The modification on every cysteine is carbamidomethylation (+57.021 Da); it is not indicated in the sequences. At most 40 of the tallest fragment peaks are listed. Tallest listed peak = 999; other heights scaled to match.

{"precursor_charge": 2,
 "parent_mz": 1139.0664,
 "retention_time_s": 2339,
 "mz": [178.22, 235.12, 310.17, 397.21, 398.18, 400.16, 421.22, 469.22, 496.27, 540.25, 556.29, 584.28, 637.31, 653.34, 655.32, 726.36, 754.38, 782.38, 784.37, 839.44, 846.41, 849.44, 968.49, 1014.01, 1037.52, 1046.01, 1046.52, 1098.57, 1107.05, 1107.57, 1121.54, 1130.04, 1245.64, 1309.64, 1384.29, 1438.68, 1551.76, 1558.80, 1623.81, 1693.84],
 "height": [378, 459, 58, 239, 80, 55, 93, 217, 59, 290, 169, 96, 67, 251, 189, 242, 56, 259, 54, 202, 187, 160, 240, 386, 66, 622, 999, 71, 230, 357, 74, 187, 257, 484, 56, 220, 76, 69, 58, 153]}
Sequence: SVPHYAAIEPDGNGLM(+15.99)IVSYK
Confidence in the match: 99%
PTMs: oxidation on M16 | Monoisotopic mass: 2276.1147 Da | Precursor mass error: +1.5 ppm | Matched intensity: 77% | Cleavages seen: 10 of 20 | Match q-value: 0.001 | Measured neutral mass: 2276.118 Da | Order not fixed by the main ion series: S1-V2, P3-H4, P10-I17, Y20-K21
Annotated peaks: 1046.52 is y(19)^2 13C, 1046.01 is y(19)^2, 1309.64 is y(12), 1014.01 is y(19)-CH4SO^2, 1107.57 is prec-CH4SO^2 13C, 540.25 is PHYAA internal, 1245.64 is y(12)-CH4SO, 653.34 is PHYAAI internal, 726.36 is b(7), 968.49 is b(9), 397.21 is y(3), 1107.05 is prec-CH4SO^2, 1438.68 is y(13), 469.22 is PHYA internal, 839.44 is b(8), 655.32 is b(6), 1130.04 is prec-H2O^2, 556.29 is a(5), 1693.84 is y(16), 584.28 is b(5), 421.22 is b(4), 398.18 is PHY internal, 1551.76 is y(14), 1558.80 is y(15)-CH4SO, 637.31 is b(6)-H2O, 496.27 is y(4), 310.17 is y(2)

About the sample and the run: Sample details: run type: standard; material: synthetic tryptic peptide pool. Spectra were recorded on Orbitrap Fusion ETD using HCD fragmentation. Origin: chemical peptide synthesis.